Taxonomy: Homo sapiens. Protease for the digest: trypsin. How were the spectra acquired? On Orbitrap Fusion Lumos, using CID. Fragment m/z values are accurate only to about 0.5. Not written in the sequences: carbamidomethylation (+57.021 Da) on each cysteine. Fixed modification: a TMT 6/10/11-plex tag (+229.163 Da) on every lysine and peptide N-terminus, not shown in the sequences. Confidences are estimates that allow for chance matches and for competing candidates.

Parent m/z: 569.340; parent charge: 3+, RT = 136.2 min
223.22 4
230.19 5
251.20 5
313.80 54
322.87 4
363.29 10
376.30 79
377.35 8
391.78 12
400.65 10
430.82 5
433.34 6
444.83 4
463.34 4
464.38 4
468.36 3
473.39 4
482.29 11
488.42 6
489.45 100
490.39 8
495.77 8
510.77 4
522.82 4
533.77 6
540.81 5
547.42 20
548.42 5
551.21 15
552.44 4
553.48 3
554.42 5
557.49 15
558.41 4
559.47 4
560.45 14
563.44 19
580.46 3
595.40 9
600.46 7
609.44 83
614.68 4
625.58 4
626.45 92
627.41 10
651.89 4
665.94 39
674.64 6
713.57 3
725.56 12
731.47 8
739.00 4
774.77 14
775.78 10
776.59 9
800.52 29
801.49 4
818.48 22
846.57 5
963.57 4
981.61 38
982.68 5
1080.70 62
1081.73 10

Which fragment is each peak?
y(1) 376.30, y(2) 489.45, y(3) 626.45, y(3)++ 313.80, y(4) 725.56, y(4)++ 363.29, y(5)++ 444.83, y(6)++ 488.42, y(8)++ 580.46, b(3) 547.42, b(5) 731.47, b(6) 818.48, b(7) 981.61, b(8) 1080.70, b(9)++ 609.44, b(10)++ 665.94, b(6)-H2O 800.52, b(7)-H2O 963.57, b(7)-H2O++ 482.29, precursor-H2O+++ 563.44, y(1) isotope 377.35, y(2) isotope 490.39, b(3) isotope 548.42, y(3) isotope 627.41, b(6)-H2O isotope 801.49, b(7) isotope 982.68, b(8) isotope 1081.73

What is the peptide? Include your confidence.
1. GIFPSSYVHLK (prob. 99%)

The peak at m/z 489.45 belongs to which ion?
The peak at m/z 489.45 comes from y(2), that is, the last 2 residues (LK), charge 1+.

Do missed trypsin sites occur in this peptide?
No missed sites.

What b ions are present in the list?
b3, b5, b6, b7, b8, b9 and b10.